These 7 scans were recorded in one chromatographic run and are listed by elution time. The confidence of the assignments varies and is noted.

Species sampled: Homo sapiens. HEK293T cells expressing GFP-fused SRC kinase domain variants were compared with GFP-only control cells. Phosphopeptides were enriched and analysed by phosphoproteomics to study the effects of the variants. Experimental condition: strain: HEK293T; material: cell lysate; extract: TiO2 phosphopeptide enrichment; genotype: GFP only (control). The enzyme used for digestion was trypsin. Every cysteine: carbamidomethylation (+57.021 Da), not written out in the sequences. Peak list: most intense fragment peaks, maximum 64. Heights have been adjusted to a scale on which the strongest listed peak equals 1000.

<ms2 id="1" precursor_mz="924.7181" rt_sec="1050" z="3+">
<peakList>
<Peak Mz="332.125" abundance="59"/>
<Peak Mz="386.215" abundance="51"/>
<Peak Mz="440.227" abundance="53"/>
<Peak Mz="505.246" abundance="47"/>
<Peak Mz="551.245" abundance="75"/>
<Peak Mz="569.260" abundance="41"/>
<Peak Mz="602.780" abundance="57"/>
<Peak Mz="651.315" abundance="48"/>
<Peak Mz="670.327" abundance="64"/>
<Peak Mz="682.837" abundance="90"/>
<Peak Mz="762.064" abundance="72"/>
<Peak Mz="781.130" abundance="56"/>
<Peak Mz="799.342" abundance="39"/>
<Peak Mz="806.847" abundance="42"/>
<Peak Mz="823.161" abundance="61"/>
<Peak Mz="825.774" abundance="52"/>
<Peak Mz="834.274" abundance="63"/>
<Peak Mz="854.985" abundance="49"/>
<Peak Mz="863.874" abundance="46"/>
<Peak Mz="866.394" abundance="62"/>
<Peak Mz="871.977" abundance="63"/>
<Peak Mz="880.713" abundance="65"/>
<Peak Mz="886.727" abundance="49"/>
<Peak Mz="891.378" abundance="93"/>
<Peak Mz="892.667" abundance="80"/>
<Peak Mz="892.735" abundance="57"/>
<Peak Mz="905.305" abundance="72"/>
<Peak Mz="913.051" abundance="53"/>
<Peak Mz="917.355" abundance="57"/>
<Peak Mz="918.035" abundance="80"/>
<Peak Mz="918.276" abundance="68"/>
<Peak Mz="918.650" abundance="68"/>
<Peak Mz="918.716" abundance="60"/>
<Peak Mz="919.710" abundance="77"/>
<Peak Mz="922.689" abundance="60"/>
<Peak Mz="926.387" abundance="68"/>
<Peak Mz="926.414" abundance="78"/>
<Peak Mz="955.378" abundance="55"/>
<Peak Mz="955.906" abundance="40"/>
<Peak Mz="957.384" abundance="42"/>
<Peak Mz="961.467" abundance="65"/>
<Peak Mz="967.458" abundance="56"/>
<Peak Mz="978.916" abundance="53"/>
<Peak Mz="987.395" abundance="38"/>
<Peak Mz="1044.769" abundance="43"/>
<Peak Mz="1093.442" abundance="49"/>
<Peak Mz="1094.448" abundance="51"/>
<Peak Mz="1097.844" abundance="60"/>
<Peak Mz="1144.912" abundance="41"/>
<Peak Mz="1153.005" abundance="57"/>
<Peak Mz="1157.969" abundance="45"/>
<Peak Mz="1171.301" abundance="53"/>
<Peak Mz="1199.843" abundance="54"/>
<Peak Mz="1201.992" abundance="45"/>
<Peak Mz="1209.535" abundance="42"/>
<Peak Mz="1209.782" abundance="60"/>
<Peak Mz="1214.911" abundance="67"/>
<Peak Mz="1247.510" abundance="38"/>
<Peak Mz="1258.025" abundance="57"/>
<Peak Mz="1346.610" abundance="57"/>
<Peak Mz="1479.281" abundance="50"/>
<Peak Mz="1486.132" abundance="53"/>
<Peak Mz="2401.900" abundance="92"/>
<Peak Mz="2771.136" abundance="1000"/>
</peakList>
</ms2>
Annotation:
mz,ion
651.315,y12++
866.394,y16++
1093.442,y20++
1157.969,y21++ +E
1258.025,y23++ +LS
569.260,b5-H2O
799.342,b7-H2O
918.716,prec-H2O+++
First choice: EQLSETEGS[Phospho]GEDEPGNDPSETTQKK
Match confidence: doubtful
Alternative assignments: EQLSET[Phospho]EGSGEDEPGNDPSETTQKK (doubtful)
Precursor neutral mass: 2771.132 Da

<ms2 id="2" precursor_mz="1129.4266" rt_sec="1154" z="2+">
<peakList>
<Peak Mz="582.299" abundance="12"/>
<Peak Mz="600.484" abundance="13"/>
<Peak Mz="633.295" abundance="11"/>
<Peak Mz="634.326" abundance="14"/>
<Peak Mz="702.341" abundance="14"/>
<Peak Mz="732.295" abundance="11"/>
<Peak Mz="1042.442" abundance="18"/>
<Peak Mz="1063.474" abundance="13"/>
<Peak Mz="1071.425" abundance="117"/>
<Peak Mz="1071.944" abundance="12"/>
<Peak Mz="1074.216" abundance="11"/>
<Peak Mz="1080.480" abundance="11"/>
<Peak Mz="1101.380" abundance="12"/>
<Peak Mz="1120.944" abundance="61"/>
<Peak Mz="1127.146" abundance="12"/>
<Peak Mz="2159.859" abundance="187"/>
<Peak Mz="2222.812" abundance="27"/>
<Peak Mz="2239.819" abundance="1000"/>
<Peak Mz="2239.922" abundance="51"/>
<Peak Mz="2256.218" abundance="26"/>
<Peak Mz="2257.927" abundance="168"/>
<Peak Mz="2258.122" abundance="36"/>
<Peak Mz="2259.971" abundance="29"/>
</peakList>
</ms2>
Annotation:
mz,ion
1042.442,y8
633.295,b5
1101.380,b9
First choice: QKFNDS[Phospho]EGDDTEETEDYR
Match confidence: tentative
Precursor neutral mass: 2256.839 Da

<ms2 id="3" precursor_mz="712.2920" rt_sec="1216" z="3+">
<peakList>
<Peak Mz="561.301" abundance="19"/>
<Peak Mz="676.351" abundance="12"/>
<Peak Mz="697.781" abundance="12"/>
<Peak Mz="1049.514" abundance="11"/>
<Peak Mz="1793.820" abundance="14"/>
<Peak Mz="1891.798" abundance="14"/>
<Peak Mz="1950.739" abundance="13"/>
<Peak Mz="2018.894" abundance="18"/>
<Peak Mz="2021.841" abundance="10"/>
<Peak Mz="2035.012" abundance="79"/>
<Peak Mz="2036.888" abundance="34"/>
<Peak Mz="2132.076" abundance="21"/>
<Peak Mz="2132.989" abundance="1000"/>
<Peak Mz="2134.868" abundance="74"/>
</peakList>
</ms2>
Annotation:
mz,ion
561.301,y5
1950.739,y16
1049.514,b10-H3PO4
2134.868,prec
First choice: IACKS[Phospho]PPPESMDT[Phospho]PTSTR
Match confidence: tentative
Alternative assignments: IACKSPPPES[Phospho]MDT[Phospho]PTSTR (doubtful)
Precursor neutral mass: 2133.854 Da

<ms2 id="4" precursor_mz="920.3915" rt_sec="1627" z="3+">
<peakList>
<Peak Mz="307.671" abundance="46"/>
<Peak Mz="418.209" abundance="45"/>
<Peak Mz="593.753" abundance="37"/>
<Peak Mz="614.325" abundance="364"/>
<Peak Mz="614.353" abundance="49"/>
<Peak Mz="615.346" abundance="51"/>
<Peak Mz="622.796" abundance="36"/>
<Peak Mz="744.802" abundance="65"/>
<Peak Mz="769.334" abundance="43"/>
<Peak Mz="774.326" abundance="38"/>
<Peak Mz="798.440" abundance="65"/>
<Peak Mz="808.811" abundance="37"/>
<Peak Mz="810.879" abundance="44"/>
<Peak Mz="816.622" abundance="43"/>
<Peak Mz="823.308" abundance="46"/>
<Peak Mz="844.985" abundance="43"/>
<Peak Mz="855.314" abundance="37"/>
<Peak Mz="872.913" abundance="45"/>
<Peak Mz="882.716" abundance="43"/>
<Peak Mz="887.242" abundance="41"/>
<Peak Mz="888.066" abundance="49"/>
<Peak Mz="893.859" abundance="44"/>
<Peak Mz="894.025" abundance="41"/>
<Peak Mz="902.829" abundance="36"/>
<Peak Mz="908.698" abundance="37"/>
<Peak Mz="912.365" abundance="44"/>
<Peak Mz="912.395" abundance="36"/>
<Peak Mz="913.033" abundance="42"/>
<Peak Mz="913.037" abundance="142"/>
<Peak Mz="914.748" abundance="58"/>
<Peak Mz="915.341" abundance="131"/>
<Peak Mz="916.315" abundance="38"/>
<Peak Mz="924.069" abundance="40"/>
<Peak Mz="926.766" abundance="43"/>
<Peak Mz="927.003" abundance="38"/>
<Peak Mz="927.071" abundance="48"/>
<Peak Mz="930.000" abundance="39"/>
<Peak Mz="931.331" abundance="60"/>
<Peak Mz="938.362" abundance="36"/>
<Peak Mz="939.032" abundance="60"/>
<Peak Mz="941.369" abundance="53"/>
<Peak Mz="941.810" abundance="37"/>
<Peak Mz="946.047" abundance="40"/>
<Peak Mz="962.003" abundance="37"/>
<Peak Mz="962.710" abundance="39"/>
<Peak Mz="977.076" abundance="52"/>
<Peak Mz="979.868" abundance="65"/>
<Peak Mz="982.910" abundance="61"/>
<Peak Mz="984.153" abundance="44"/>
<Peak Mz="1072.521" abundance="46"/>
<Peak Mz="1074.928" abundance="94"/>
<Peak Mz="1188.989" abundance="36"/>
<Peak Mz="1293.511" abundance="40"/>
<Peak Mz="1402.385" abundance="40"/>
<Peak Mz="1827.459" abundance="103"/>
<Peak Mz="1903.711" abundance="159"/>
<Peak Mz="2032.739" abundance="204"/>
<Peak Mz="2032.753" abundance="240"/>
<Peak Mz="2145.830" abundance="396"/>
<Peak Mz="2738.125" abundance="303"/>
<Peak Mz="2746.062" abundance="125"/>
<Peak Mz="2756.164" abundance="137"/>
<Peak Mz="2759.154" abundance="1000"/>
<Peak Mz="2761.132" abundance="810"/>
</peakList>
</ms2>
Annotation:
mz,ion
418.209,y3 +ENR
614.325,y5 +PV
307.671,y5++
823.308,b14++
1903.711,b16 +EE
2032.753,b17 +E
2145.830,b18 +L
774.326,b14-H3PO4++
2759.154,prec
First choice: S[Phospho]QTTTERDSDTDVEEEELPVENR
Match confidence: tentative
Precursor neutral mass: 2758.153 Da

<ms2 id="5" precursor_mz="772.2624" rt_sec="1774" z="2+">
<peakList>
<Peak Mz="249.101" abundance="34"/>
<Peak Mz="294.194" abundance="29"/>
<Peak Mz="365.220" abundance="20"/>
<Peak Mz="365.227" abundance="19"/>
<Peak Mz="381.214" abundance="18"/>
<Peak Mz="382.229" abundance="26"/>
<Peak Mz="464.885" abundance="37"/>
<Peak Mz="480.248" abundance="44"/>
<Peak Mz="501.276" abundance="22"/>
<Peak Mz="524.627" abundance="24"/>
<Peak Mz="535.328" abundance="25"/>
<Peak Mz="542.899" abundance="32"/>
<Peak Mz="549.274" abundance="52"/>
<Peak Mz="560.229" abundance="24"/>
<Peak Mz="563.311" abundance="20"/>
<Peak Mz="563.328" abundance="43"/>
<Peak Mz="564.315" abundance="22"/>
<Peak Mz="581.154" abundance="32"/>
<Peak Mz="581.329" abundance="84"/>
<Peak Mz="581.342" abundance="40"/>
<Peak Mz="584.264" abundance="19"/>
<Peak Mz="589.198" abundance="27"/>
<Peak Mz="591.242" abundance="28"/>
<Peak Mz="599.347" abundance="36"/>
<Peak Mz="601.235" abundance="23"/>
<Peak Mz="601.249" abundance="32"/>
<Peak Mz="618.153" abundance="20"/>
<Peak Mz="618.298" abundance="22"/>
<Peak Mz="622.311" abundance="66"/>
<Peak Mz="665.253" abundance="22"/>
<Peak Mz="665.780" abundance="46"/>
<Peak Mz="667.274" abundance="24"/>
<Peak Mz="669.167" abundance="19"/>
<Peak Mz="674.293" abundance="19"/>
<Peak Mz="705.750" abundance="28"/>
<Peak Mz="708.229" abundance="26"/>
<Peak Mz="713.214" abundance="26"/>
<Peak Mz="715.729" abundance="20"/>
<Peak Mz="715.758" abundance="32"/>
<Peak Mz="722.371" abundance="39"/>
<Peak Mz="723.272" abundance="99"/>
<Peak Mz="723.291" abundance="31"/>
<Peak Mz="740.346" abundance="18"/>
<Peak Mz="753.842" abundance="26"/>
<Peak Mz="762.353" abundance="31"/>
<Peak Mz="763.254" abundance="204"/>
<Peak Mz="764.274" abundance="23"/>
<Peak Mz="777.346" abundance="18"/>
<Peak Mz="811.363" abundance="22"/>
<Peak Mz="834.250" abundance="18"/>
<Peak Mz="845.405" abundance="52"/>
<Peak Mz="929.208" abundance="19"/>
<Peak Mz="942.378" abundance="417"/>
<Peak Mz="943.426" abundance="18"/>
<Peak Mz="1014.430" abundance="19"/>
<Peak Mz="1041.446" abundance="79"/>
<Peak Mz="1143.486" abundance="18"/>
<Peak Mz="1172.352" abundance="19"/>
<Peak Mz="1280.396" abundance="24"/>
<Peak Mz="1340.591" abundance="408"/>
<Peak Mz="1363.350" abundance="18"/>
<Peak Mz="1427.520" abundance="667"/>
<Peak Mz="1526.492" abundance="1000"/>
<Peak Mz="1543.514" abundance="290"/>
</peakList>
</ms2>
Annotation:
mz,ion
365.220,y3 +AFK
480.248,y4 +D
708.229,y11++
811.363,y7-H3PO4
249.101,b2-NH3
618.153,b5-NH3
581.154,b9-H2O++
723.272,prec-H3PO4++
763.254,prec-H2O++
1543.514,prec
First choice: QHS[Phospho]SDS[Phospho]FDDAFK
Match confidence: tentative
Alternative assignments: QHSS[Phospho]DS[Phospho]FDDAFK (doubtful); QHS[Phospho]S[Phospho]DSFDDAFK (doubtful)
Precursor neutral mass: 1542.510 Da

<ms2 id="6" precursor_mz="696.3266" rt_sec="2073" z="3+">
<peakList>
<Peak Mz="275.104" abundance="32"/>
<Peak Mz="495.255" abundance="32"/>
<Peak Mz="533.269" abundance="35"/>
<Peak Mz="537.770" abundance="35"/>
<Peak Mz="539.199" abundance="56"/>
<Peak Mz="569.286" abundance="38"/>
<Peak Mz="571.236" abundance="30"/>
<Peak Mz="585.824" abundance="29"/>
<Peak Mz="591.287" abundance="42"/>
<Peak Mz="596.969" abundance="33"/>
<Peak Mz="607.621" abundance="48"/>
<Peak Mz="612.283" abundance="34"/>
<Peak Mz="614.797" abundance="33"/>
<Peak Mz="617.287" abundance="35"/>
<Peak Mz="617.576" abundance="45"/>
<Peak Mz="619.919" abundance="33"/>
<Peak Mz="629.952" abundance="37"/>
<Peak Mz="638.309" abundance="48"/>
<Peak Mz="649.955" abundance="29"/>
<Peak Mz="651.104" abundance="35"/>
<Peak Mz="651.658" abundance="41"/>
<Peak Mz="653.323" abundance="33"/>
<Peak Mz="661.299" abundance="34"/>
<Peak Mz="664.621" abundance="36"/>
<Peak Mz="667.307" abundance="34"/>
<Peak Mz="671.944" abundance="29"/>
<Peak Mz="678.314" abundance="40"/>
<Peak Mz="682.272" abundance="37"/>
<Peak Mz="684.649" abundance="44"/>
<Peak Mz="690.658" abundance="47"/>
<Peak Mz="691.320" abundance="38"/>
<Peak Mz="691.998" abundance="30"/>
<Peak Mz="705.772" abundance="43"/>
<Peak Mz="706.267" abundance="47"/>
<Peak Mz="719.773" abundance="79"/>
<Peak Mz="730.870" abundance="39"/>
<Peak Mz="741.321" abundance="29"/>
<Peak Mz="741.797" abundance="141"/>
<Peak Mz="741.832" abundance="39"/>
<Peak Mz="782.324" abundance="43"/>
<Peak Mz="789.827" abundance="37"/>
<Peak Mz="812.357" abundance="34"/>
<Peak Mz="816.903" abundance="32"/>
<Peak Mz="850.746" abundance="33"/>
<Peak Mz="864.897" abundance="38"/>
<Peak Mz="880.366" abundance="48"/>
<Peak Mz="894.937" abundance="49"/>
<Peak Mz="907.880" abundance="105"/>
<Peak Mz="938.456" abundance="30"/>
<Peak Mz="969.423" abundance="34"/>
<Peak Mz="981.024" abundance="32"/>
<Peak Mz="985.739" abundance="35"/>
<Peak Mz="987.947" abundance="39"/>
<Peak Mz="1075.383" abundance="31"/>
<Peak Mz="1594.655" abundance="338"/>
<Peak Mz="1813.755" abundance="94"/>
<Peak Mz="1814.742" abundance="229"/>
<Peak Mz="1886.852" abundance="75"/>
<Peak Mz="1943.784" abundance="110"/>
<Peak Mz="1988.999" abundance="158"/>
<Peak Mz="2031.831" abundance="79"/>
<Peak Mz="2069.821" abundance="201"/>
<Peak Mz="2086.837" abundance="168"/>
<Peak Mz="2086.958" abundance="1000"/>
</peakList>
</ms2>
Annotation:
mz,ion
782.324,y6
638.309,y11++
730.870,y13++ +GK
864.897,y15++ +S[Phospho]T
1886.852,y17 +SA
812.357,b8
653.323,b13++
894.937,y17-H3PO4++
938.456,y18-H3PO4++
690.658,prec-NH3+++
2086.958,prec
First choice: LSSAS[Phospho]TGKPPLSVEDDFEK
Match confidence: leaning
Alternative assignments: LSSAST[Phospho]GKPPLSVEDDFEK (doubtful); LSS[Phospho]ASTGKPPLSVEDDFEK (doubtful)
Precursor neutral mass: 2085.958 Da

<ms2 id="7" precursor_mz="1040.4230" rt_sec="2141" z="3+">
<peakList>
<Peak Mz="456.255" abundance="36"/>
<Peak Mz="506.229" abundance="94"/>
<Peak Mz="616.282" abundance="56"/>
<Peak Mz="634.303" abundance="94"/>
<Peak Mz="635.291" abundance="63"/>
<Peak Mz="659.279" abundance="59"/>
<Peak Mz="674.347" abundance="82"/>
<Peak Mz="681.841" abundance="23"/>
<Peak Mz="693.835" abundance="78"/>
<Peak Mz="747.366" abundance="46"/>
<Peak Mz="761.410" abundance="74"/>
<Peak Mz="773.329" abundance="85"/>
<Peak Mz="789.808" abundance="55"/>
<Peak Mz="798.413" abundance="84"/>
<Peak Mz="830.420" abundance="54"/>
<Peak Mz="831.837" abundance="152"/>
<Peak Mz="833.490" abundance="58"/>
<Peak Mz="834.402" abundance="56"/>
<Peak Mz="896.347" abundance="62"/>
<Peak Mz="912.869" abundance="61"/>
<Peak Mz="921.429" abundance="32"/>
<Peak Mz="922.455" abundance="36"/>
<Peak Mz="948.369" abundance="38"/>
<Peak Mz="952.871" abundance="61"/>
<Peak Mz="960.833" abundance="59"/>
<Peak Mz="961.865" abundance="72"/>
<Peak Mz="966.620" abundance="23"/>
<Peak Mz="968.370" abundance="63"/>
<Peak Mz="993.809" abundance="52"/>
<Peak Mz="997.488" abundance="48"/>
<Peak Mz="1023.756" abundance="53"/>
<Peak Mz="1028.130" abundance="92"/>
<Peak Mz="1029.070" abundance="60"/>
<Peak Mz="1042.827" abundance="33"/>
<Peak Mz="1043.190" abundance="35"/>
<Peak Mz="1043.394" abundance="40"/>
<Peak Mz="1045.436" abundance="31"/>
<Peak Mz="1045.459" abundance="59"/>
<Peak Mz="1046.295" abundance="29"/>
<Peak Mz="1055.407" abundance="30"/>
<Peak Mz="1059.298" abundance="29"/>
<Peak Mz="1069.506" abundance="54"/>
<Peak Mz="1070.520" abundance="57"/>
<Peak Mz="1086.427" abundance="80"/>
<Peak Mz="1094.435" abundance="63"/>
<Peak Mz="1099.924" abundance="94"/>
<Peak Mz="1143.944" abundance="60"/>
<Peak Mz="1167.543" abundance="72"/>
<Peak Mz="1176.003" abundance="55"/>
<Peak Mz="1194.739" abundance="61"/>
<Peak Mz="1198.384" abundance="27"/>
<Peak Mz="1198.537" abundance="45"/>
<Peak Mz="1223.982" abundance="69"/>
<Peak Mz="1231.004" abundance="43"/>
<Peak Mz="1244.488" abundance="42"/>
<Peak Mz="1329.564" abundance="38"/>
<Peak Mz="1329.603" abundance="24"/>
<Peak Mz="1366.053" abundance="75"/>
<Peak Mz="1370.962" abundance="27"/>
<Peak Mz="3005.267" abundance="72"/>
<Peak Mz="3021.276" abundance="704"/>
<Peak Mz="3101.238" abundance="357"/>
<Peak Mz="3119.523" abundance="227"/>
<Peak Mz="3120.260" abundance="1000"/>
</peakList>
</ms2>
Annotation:
mz,ion
506.229,y4
747.366,y6 +LQ
834.402,y7 +S
921.429,y8 +S
1223.982,y20++
831.837,b14++
896.347,b15++ +E
961.865,b16++ +M
1099.924,b18++ +EF
616.282,y5-H2O
968.370,y16-H3PO4++
997.488,b9-H2O
1069.506,b10-NH3
912.869,b16-H3PO4++
952.871,b16-H2O++
1094.435,b19-H3PO4++
First choice: LEDSEVRSVAS[Phospho]NQS[Phospho]EMEFSSLQDM[Oxidation]PK
Match confidence: doubtful
Alternative assignments: LEDSEVRS[Phospho]VASNQS[Phospho]EMEFSSLQDM[Oxidation]PK (doubtful); LEDS[Phospho]EVRSVASNQS[Phospho]EMEFSSLQDM[Oxidation]PK (doubtful); LEDSEVRS[Phospho]VAS[Phospho]NQSEMEFSSLQDM[Oxidation]PK (doubtful)
Precursor neutral mass: 3118.247 Da